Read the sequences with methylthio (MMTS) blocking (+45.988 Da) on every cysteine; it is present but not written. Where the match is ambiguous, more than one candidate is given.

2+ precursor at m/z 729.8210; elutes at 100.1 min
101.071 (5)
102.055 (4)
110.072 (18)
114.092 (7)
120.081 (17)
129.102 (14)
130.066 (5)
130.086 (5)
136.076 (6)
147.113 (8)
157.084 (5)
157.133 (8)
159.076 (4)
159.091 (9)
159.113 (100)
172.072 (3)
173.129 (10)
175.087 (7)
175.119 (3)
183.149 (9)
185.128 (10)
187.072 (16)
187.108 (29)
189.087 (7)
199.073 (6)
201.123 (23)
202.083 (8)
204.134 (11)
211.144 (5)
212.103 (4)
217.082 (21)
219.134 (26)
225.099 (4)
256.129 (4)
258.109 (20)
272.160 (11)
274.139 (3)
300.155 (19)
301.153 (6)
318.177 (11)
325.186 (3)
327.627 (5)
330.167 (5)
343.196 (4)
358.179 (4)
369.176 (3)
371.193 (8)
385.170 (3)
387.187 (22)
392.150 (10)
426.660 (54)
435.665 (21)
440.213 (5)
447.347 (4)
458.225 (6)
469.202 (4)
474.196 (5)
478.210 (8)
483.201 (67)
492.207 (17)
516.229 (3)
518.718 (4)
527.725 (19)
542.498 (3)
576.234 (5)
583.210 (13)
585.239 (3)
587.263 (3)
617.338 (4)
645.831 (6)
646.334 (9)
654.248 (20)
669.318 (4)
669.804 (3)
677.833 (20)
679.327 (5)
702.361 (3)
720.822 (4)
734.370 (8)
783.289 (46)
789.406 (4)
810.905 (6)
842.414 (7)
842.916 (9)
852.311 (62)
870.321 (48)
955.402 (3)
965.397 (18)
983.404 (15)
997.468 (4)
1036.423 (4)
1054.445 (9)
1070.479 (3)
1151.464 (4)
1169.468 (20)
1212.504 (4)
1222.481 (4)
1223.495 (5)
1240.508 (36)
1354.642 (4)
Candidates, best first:
1. HSDNEAESIADALS, 99%
Modified residues: none
Elemental formula: C58H91N17O27
Calculated mass: 1457.6270 Da
Explained intensity: 61%
Backbone bonds with an ion: 9 of 13
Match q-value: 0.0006
Measured neutral mass: 1457.627 Da
Termini: one end was not made by the enzyme
Fragment matches: 219.134 = y2 +LS, 225.099 = b2 +HS, 583.210 = b5 +DNE, 654.248 = b6 +A, 783.289 = b7 +E, 392.150 = b7²⁺, 870.321 = b8 +S, 435.665 = b8²⁺, 983.404 = b9 +I, 492.207 = b9²⁺, 1054.445 = b10 +A, 527.725 = b10²⁺, 1169.468 = b11 +D, 585.239 = b11²⁺, 1240.508 = b12 +A, 201.123 = y2-H2O, 272.160 = y3-H2O, 387.187 = y4-H2O, 458.225 = y5-H2O, 852.311 = b8-H2O, 426.660 = b8-H2O²⁺, 965.397 = b9-H2O, 483.201 = b9-H2O²⁺, 1036.423 = b10-H2O, 518.718 = b10-H2O²⁺, 1151.464 = b11-H2O, 576.234 = b11-H2O²⁺, 720.822 = precursor-H2O²⁺, 157.133 = internal-IA-CO, 159.076 = internal-AD-CO, 185.128 = internal-IA, 187.072 = internal-AD, 189.087 = internal-ES-CO, 199.073 = internal-ES-H2O, 217.082 = internal-ES, 258.109 = internal-ADA, 300.155 = internal-IAD, 330.167 = internal-ESI, 371.193 = internal-IADA, 102.055 = Imm-E, 110.072 = Imm-H

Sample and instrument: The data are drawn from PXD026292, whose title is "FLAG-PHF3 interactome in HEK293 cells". This sample is of Homo sapiens origin. Sample conditions: strain: HEK293T; material: cells (anti-FLAG immunoprecipitate); time: 48 h after transfection. The digest was prepared with trypsin. Precursors were fragmented using HCD; instrument: Q Exactive.